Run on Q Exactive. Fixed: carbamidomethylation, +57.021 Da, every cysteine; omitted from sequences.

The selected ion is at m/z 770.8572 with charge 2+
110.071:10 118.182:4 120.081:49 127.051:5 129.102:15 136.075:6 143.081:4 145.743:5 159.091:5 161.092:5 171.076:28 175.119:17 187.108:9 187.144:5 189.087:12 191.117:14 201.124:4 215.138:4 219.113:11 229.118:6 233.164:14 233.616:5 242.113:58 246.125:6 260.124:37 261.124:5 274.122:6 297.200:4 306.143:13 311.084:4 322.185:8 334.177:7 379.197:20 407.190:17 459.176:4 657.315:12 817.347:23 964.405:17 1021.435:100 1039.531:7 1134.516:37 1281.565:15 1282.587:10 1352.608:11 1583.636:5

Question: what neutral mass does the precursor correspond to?
The m/z less the proton mass (1.00728), all multiplied by 2, is 1539.700 Da.

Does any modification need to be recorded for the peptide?
Negative.

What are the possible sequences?
TSAFLGFCGFMFR, probability 99%

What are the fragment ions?
imm(F)	120.08
a2	161.09
b2-H2O	171.08
y1	175.12
b2	189.09
int(AF-CO)	191.12
int(AF)	219.11
b3-H2O	242.11
b3	260.12
b3 isotope	261.12
int(SAF)	306.14
y2	322.19
a4	379.20
b4	407.19
y5	657.32
y6	817.35
y7	964.41
y8	1021.44
y9	1134.52
y11	1352.61